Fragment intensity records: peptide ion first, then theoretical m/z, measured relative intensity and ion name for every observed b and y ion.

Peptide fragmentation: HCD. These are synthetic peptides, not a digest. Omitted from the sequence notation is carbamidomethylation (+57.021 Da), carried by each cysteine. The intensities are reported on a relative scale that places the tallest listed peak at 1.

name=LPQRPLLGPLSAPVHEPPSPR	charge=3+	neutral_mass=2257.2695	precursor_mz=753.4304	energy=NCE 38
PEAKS
175.119 0.08 [y1+], 211.144 0.08 [b2+], 272.172 0.05 [y2+], 277.158 0.02 [y5++], 359.204 0.03 [y3+], 410.209 0.05 [y7++], 438.277 0.02 [b8++], 456.257 0.07 [y4+], 486.803 0.07 [b9++], 495.304 0.06 [b4+],
508.270 0.04 [y9++], 543.345 0.03 [b10++], 553.309 1.00 [y5+], 586.861 0.02 [b11++], 592.357 0.01 [b5+], 682.352 0.12 [y6+], 705.441 0.06 [b6+], 818.525 0.07 [b7+], 819.411 0.15 [y7+], 875.546 0.23 [b8+],
918.479 0.07 [y8+], 972.599 0.02 [b9+], 1015.532 0.25 [y9+], 1085.683 0.02 [b10+], 1086.569 0.03 [y10+], 1172.715 0.03 [b11+], 1173.601 0.04 [y11+], 1243.752 0.08 [b12+], 1286.685 0.01 [y12+], 1439.873 0.04 [b14+]
$$$$

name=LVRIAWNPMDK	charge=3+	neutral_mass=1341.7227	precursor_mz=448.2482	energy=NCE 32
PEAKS
147.113 0.17 [y1+], 185.134 0.02 [b3++], 213.160 0.05 [b2+], 245.620 0.32 [y4++], 262.140 0.46 [y2+], 277.195 0.01 [b5++], 369.261 0.18 [b3+], 370.234 0.03 [b6++], 393.180 0.27 [y3+], 427.256 0.06 [b7++],
482.345 0.12 [b4+], 490.233 1.00 [y4+], 553.382 0.74 [b5+], 565.792 0.09 [y9++], 598.816 0.03 [b10++], 604.276 0.16 [y5+], 615.327 0.12 [y10++], 739.461 0.30 [b6+], 790.355 0.03 [y6+], 853.504 0.18 [b7+]
$$$$

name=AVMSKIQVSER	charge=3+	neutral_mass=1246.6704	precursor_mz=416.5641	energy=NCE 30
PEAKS
171.113 0.36 [b2+], 175.119 0.18 [y1+], 304.162 0.04 [y2+], 391.194 0.26 [y3+], 430.253 0.36 [y7++], 473.769 0.55 [y8++], 490.262 0.35 [y4+], 539.290 0.66 [y9++], 588.824 0.04 [y10++], 618.321 0.98 [y5+],
731.405 1.00 [y6+], 859.500 0.18 [y7+], 946.532 0.21 [y8+]
$$$$

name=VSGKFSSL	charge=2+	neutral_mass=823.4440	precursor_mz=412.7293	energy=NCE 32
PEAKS
132.102 0.21 [y1+], 187.108 0.23 [b2+], 219.134 0.19 [y2+], 306.166 0.03 [y3+], 363.195 0.04 [y7++], 453.234 0.07 [y4+], 519.293 0.03 [b5+], 581.329 0.12 [y5+], 606.325 0.02 [b6+], 638.351 0.39 [y6+],
693.357 0.05 [b7+], 725.383 1.00 [y7+]
$$$$